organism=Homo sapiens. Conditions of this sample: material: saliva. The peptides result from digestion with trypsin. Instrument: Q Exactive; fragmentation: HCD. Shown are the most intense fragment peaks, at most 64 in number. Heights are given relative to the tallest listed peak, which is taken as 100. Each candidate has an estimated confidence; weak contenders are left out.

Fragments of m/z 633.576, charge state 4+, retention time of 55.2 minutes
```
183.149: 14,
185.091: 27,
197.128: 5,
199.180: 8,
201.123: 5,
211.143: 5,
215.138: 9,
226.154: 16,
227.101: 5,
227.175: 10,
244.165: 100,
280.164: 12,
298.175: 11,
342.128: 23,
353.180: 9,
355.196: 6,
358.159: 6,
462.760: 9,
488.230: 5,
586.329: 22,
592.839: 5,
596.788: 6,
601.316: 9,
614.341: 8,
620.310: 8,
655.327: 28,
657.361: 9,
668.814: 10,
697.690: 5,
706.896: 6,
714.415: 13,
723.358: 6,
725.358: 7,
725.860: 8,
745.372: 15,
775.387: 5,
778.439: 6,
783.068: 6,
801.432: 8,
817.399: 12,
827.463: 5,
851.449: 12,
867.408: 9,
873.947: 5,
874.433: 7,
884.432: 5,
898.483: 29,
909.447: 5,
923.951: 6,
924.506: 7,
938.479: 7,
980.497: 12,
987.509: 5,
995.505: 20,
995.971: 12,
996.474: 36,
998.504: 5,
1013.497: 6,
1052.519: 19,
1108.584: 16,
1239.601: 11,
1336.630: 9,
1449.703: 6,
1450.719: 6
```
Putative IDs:
1. SPLGSPDRPWAKPEDPSLLEDPK [near certain]
Mods: none
Molecular formula: C113H175N29O37
Share of listed intensity explained: 60%
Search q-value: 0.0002
Peptide ends: one end was not made by the enzyme
Order taken from the database: S1-P2, S5-K12, P13-D15, E20-D21, P22-K23
Explained peaks: 244.165 y2, 488.230 y4, 601.316 y5, 801.432 y7, 898.483 y8, 1239.601 y11, 620.310 y11++, 745.372 y20+++, 783.068 y21+++, 185.091 b2, 298.175 b3, 355.196 b4, 817.399 b15++, 909.447 b17++, 226.154 y2-H2O, 995.505 y9-H2O, 996.474 y9-NH3, 280.164 b3-H2O, 183.149 internal PL-CO, 199.180 internal LL-CO, 201.123 internal SL, 211.143 internal PL, 227.101 internal PE, 227.175 internal LL, 342.128 internal PED, 358.159 internal LED, 655.327 internal PSLLED, 723.358 internal PDRPWA